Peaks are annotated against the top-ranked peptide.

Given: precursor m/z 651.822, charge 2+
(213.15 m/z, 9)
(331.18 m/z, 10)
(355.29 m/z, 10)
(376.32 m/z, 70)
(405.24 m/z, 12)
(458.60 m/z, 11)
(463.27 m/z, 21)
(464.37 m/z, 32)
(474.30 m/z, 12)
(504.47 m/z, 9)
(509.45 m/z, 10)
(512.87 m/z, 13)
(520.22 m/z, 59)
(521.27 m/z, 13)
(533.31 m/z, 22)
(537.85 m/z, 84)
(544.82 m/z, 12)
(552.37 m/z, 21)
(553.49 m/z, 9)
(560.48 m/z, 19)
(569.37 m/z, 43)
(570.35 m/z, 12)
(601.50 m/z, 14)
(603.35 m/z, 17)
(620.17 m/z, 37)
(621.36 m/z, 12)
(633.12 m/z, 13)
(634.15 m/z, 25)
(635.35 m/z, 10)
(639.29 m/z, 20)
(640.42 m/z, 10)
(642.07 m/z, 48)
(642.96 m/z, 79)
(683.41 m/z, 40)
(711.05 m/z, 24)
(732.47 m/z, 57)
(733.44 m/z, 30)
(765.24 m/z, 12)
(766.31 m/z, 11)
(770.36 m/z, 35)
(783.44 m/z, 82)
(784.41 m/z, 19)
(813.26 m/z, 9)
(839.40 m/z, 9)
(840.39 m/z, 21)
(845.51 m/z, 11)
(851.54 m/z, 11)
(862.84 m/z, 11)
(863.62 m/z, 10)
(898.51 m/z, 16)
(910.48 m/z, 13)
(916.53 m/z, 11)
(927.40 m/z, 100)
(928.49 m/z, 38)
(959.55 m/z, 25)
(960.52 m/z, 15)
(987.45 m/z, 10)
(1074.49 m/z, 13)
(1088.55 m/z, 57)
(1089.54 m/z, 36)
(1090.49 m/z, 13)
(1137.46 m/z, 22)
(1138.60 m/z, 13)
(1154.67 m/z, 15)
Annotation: y3 = 376.32, b3 = 405.24, y4 = 463.27, y5 = 520.22, y5+i = 521.27, b4 = 533.31, b5-NH3 = 603.35, b5 = 620.17, b5+i = 621.36, parent-H2O²⁺ = 642.96, y6 = 683.41, b6-H2O = 765.24, y7 = 770.36, b6 = 783.44, b6+i = 784.41, b7 = 840.39, y8 = 898.51, b8-NH3 = 910.48, b8 = 927.40, b8+i = 928.49, b10 = 1137.46, b10+i = 1138.60
Top hit: LYQQSYGSPLF (near certain)
PTMs: none
Chemical formula: C62H87N13O18
Intensity explained: 47%
Bond coverage: 7 of 10
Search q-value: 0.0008
Observed mass: 1301.629 Da
Order taken from the database: L1-Q3, P9-L10

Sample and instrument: Species listed for the study: Bathymodiolus thermophilus and Bathymodiolus azoricus. Sample details: material: gill tissue. Digestion was done with trypsin. Fragment m/z values are accurate only to about 0.5.